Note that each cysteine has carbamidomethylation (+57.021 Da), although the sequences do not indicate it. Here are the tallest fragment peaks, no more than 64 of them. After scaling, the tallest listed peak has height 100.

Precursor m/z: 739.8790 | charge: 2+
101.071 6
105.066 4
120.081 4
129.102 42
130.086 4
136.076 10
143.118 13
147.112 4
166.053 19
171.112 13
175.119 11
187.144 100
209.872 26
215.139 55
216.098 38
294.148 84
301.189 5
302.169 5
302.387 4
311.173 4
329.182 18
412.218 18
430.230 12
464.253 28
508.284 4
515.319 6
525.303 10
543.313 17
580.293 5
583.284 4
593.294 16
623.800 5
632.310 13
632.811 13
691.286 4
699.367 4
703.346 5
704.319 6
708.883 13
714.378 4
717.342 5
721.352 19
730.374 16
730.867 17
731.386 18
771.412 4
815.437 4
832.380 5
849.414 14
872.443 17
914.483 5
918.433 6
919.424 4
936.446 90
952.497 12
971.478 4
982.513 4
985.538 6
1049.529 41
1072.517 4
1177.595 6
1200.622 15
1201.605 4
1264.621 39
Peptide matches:
1. TLSQLSQQEGIKM[+15.9949] - near certain
Formula: C61H107N17O23S
Monoisotopic mass: 1477.7446 Da
Explained intensity: 76%
Source protein: TGF-beta receptor type-1 (TGFBR1, P36897)
Residues: 491-503
Protein's organism: Homo sapiens
Measured neutral mass: 1477.743 Da
Residues the ladder does not order: T1-L2
Fragment matches:
166.053 → y1
294.148 → y2
464.253 → y4
593.294 → y5
721.352 → y6
849.414 → y7
936.446 → y8
1049.529 → y9
1177.595 → y10
1264.621 → y11
632.811 → y11^2
215.139 → b2
302.169 → b3
430.230 → b4
543.313 → b5
1072.517 → b10
703.346 → y6-H2O
704.319 → y6-NH3
832.380 → y7-NH3
872.443 → y8-CH4SO
918.433 → y8-H2O
919.424 → y8-NH3
580.293 → y10-H2O^2
1200.622 → y11-CH4SO
623.800 → y11-H2O^2
412.218 → b4-H2O
525.303 → b5-H2O
187.144 → a2
515.319 → a5
730.867 → precursor-H2O^2
143.118 → GI-CO internal
171.112 → GI internal
216.098 → SQ internal
311.173 → LSQ-H2O internal
329.182 → LSQ internal
101.071 → imm Q

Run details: Sample organism: Homo sapiens. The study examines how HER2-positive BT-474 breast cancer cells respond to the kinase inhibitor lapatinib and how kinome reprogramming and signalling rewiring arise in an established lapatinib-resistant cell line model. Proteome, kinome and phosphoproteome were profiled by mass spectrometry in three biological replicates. Conditions of this sample: material: cultured breast cancer cells. Fragmentation used: HCD.